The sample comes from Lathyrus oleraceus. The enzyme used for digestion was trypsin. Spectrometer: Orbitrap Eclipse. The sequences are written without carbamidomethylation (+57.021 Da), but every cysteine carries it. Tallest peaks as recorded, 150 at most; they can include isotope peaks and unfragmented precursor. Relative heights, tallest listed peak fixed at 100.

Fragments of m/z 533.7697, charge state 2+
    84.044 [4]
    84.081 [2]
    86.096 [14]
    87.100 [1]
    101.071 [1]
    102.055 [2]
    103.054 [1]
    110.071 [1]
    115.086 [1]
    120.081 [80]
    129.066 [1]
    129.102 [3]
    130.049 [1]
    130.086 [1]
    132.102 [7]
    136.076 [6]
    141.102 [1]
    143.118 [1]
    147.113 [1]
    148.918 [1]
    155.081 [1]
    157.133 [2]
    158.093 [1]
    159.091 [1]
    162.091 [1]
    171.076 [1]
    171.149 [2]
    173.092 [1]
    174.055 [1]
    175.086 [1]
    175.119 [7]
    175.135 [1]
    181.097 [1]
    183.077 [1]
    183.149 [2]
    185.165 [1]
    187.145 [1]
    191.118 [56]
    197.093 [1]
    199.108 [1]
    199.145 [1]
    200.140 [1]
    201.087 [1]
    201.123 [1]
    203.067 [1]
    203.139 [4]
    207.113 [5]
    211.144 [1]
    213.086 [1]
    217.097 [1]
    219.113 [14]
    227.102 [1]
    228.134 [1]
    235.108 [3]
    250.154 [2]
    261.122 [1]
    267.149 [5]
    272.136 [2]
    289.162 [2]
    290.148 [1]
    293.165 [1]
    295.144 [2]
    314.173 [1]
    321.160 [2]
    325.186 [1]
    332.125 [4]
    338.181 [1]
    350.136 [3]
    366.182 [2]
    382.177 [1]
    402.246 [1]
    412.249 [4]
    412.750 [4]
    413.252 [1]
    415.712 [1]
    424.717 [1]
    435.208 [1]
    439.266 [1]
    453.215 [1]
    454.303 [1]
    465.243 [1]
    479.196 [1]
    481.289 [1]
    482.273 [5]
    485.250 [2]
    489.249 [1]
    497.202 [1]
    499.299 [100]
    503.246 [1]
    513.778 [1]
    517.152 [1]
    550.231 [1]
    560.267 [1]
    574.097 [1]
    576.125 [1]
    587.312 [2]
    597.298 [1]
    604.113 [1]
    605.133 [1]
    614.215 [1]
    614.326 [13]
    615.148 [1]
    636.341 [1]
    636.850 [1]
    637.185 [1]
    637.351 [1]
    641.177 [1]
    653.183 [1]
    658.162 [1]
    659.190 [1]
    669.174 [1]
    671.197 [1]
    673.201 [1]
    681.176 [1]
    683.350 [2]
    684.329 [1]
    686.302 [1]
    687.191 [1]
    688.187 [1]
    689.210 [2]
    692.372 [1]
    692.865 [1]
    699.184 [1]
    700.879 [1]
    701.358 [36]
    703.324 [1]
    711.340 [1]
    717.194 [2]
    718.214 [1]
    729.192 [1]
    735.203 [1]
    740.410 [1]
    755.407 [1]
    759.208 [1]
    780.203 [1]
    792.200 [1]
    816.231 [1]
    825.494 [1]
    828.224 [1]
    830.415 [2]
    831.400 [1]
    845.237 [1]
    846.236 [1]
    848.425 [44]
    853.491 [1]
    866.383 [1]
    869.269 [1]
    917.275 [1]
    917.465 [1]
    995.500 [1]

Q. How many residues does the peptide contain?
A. 9 amino acid residues.

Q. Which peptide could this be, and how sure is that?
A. AFFSDPINR (0.99)

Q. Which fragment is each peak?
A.
m/z 86.096: imm. L/I
m/z 87.100: imm. L/I+i
m/z 120.081: imm. F
m/z 158.093: y1-NH3
m/z 175.119: y1
m/z 183.149: internal PI-CO
m/z 191.118: a2
m/z 200.140: internal IN-CO
m/z 203.067: internal SD
m/z 207.113: internal FS-CO
m/z 211.144: internal PI
m/z 213.086: internal DP
m/z 217.097: internal FS-H2O
m/z 219.113: b2
m/z 228.134: internal IN
m/z 235.108: internal FS
m/z 250.154: y4²⁺
m/z 267.149: internal FF-CO
m/z 272.136: y2-NH3
m/z 289.162: y2
m/z 295.144: internal FF
m/z 325.186: internal PIN
m/z 332.125: internal FSD-H2O
m/z 350.136: internal FSD
m/z 366.182: b3
m/z 382.177: internal FFS
m/z 402.246: y3
m/z 415.712: y7-H2O²⁺
m/z 424.717: y7²⁺
m/z 435.208: b4-H2O
m/z 453.215: b4
m/z 481.289: y4-H2O
m/z 482.273: y4-NH3
m/z 489.249: y8-H2O²⁺
m/z 497.202: internal FFSD
m/z 499.299: y4
m/z 550.231: b5-H2O
m/z 597.298: y5-NH3
m/z 614.326: y5
m/z 683.350: y6-H2O
m/z 684.329: y6-NH3
m/z 701.358: y6
m/z 830.415: y7-H2O
m/z 831.400: y7-NH3
m/z 848.425: y7
m/z 995.500: y8

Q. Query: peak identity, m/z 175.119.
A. That peak, m/z 175.119, is y1: the last residue (R), charge 1+.

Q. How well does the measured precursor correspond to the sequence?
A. Expected m/z 533.7694; deviation +0.5 ppm.